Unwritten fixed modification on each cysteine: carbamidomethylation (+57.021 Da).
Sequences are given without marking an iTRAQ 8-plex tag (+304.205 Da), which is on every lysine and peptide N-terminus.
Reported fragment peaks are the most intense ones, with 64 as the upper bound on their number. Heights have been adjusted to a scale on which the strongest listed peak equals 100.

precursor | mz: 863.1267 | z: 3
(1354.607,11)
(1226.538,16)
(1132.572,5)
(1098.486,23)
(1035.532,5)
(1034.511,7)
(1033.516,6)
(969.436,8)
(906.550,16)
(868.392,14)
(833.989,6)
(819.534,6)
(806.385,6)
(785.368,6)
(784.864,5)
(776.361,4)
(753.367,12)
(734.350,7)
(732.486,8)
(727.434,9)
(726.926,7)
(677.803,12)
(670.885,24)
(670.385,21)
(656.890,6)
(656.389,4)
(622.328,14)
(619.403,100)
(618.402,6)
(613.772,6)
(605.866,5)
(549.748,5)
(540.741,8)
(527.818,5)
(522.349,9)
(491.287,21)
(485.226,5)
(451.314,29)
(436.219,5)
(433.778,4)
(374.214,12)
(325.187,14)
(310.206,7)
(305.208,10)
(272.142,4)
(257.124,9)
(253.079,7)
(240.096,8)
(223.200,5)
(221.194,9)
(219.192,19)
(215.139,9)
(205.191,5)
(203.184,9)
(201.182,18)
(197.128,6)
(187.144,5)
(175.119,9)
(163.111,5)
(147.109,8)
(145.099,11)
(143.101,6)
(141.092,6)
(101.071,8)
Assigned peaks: 451.314 = y1; 522.349 = y2; 619.403 = y3; 310.206 = y3++; 732.486 = y4; 906.550 = y6; 491.287 = b1; 622.328 = b2; 753.367 = b3; 868.392 = b4; 969.436 = b5; 1098.486 = b6; 1226.538 = b7; 1354.607 = b8; 187.144 = int(LT-CO); 197.128 = int(LT-H2O); 215.139 = int(LT); 257.124 = int(QQ); 101.071 = Q immonium; 305.208 = cleaved tag
Interpretation: WMMDTEQQLTISSLPAK
P(correct): 99%
Modified residues: only the fixed ones
Molecular formula: C100[13C]14H187N27[15N]2O34S2
Calculated monoisotopic mass: 2586.3647 Da
Matched intensity: 49%
From protein: Aminopeptidase (C7M84_014558, A0A423ST31)
Species: Penaeus vannamei
Stretches of unproven order: L9-I11

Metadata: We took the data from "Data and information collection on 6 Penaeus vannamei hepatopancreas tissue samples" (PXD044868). Organism of origin: Penaeus vannamei. Conditions of this sample: material: hepatopancreas; treatment: white spot syndrome virus infection; time: 12 h post infection. enzyme=trypsin. The instrument in this experiment was Q Exactive HF.